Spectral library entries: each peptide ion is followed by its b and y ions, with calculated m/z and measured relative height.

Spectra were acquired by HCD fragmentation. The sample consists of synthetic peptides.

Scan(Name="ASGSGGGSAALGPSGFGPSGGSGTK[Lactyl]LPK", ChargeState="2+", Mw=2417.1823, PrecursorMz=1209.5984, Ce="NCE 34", peakList=[(1602.812, 100, "y17"), (244.166, 84, "y2"), (1157.616, 72, "y12"), (1545.791, 62, "y16"), (1715.896, 61, "y18"), (147.113, 58, "y1")])

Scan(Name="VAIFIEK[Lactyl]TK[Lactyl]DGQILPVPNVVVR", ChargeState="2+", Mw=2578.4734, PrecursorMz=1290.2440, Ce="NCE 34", peakList=[(879.541, 100, "y8"), (683.420, 88, "y6"), (992.625, 44, "y9"), (175.119, 22, "y1"), (1290.789, 19, "y12"), (431.265, 16, "b4"), (284.197, 15, "b3"), (1105.709, 14, "y10"), (1405.816, 13, "y13"), (373.256, 10, "y3"), (274.187, 8, "y2"), (1706.980, 7, "y15"), (1605.932, 6, "y14"), (171.113, 5, "b2"), (873.508, 4, "b7"), (472.324, 4, "y4"), (673.392, 4, "b6"), (544.349, 3, "b5"), (1907.096, 2, "y16"), (1474.779, 2, "b12"), (782.488, 2, "y7"), (1289.699, 2, "b10"), (974.556, 2, "b8"), (1346.720, 2, "b11")])

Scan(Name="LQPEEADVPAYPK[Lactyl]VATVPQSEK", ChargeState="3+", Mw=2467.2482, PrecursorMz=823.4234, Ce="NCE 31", peakList=[(588.299, 100, "y5"), (628.348, 83, "y11^2+"), (859.452, 79, "y8"), (958.520, 46, "y9"), (242.150, 38, "b2"), (147.113, 35, "y1"), (788.415, 23, "y7"), (1255.689, 22, "y11"), (882.420, 20, "b8"), (783.352, 20, "b7"), (687.367, 19, "y6"), (709.880, 14, "y12^2+"), (344.187, 13, "y6^2+"), (1050.510, 12, "b10"), (276.155, 10, "y2"), (491.246, 10, "y4"), (363.187, 9, "y3"), (1213.573, 9, "b11"), (1586.842, 7, "y14"), (793.925, 6, "y14^2+"), (668.325, 5, "b6"), (294.653, 5, "y5^2+"), (755.875, 3, "b13^2+"), (900.973, 3, "y16^2+"), (579.822, 2, "y10^2+"), (339.203, 1, "b3"), (1685.911, 1, "y15"), (246.127, 1, "y4^2+"), (1680.848, 1, "b15")])

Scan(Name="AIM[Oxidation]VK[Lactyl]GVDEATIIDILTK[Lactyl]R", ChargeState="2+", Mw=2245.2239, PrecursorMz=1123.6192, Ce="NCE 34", peakList=[(332.164, 100, "b3"), (1615.890, 91, "y14"), (1459.800, 70, "y12"), (702.451, 47, "y5"), (175.119, 46, "y1"), (930.562, 33, "y7"), (1215.731, 32, "y10"), (1344.773, 32, "y11"), (817.478, 26, "y6"), (1816.006, 21, "y15"), (1144.694, 19, "y9"), (185.128, 17, "b2"), (589.367, 17, "y4"), (1043.646, 17, "y8"), (476.283, 16, "y3"), (431.232, 14, "b4"), (1558.869, 12, "y13"), (375.235, 11, "y2"), (631.348, 9, "b5"), (787.438, 7, "b7")])

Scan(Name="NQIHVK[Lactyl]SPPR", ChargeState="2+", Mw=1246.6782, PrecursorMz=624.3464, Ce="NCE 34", peakList=[(879.468, 100, "b7"), (892.500, 48, "y7"), (243.109, 39, "b2"), (446.754, 27, "y7^2+"), (656.373, 26, "y5"), (175.119, 23, "y1"), (755.441, 21, "y6"), (1005.584, 18, "y8"), (440.238, 16, "b7^2+"), (369.224, 13, "y3"), (456.257, 13, "y4"), (272.172, 12, "y2"), (356.193, 11, "b3"), (493.252, 10, "b4"), (503.296, 7, "y8^2+")])

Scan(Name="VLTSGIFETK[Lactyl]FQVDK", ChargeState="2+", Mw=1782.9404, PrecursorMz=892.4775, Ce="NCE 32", peakList=[(1213.610, 100, "y9"), (213.160, 85, "b2"), (937.499, 48, "y7"), (636.335, 41, "y5"), (1066.542, 34, "y8"), (489.267, 33, "y4"), (262.140, 31, "y2"), (147.113, 29, "y1"), (1470.747, 28, "y12"), (361.208, 25, "y3"), (1571.795, 25, "y13"), (836.451, 25, "y6"), (458.261, 22, "b5"), (571.345, 18, "b6"), (314.207, 18, "b3"), (1326.694, 16, "y10"), (1383.715, 14, "y11"), (607.309, 9, "y9^2+"), (401.239, 6, "b4"), (469.253, 6, "y7^2+"), (663.851, 5, "y10^2+"), (847.456, 4, "b8"), (819.425, 4, "b14^2+"), (718.413, 2, "b7"), (692.361, 2, "y11^2+"), (648.348, 2, "b11^2+"), (574.814, 2, "b10^2+"), (1295.688, 1, "b11")])

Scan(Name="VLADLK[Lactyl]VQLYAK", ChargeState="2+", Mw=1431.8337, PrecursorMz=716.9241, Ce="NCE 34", peakList=[(213.160, 100, "b2"), (1220.688, 69, "y10"), (721.424, 64, "y6"), (921.540, 62, "y7"), (1149.651, 45, "y9"), (622.356, 34, "y5"), (147.113, 34, "y1"), (381.213, 31, "y3"), (494.297, 28, "y4"), (218.150, 26, "y2"), (1034.625, 23, "y8"), (284.197, 16, "b3"), (399.224, 12, "b4"), (712.424, 10, "b6"), (517.816, 8, "y8^2+"), (512.308, 6, "b5")])

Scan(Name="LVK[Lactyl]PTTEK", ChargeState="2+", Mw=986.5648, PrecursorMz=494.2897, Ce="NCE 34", peakList=[(575.304, 100, "y5"), (775.420, 69, "y6"), (874.488, 14, "y7"), (388.213, 14, "y6^2+"), (377.203, 13, "y3"), (213.160, 13, "b2"), (413.276, 11, "b3"), (478.251, 11, "y4"), (147.113, 10, "y1"), (437.748, 5, "y7^2+"), (276.155, 4, "y2"), (288.155, 1, "y5^2+")])

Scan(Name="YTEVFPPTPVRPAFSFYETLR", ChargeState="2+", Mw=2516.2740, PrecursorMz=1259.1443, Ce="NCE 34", peakList=[(175.119, 100, "y1"), (394.161, 83, "b3"), (1230.615, 50, "y10"), (389.251, 37, "y3"), (265.118, 26, "b2"), (493.229, 22, "b4"), (939.499, 20, "y16^2+"), (288.203, 17, "y2"), (1062.568, 12, "y18^2+")])

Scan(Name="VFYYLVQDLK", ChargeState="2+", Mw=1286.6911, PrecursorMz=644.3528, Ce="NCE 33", peakList=[(878.498, 100, "y7"), (715.435, 97, "y6"), (1041.562, 97, "y8"), (247.144, 95, "b2"), (147.113, 81, "y1"), (503.282, 56, "y4"), (260.197, 50, "y2"), (602.351, 45, "y5"), (573.271, 34, "b4")])

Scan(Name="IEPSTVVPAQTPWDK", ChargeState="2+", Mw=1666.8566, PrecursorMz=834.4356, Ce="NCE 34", peakList=[(942.468, 100, "y8"), (545.272, 29, "y4"), (1041.536, 24, "y9"), (243.134, 10, "b2"), (646.320, 8, "y5"), (1140.605, 7, "y10"), (1425.737, 7, "y13"), (147.113, 7, "y1"), (1241.652, 5, "y11"), (713.372, 5, "y13^2+"), (471.738, 5, "y8^2+"), (1328.684, 4, "y12"), (845.415, 4, "y7"), (774.378, 3, "y6"), (262.140, 3, "y2"), (448.219, 2, "y3"), (627.335, 2, "b6")])

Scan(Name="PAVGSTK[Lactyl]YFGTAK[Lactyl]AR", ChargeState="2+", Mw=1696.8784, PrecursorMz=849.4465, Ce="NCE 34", peakList=[(985.510, 100, "y8"), (169.097, 94, "b2"), (1430.727, 90, "y12"), (822.447, 67, "y7"), (675.378, 53, "y6"), (175.119, 48, "y1"), (1185.626, 45, "y9"), (1286.674, 38, "y10"), (1529.796, 27, "y13"), (1373.706, 25, "y11"), (268.166, 24, "b3"), (1600.833, 18, "y14"), (325.187, 15, "b4"), (246.156, 9, "y2"), (412.219, 8, "b5"), (446.272, 8, "y3"), (517.309, 8, "y4"), (618.357, 6, "y5"), (593.317, 5, "y9^2+"), (713.383, 3, "b7")])

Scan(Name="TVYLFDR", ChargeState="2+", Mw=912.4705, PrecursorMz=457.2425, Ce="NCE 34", peakList=[(713.362, 100, "y5"), (175.119, 37, "y1"), (550.298, 25, "y4"), (437.214, 24, "y3"), (201.123, 23, "b2"), (812.430, 3, "y6"), (290.146, 3, "y2"), (364.187, 1, "b3")])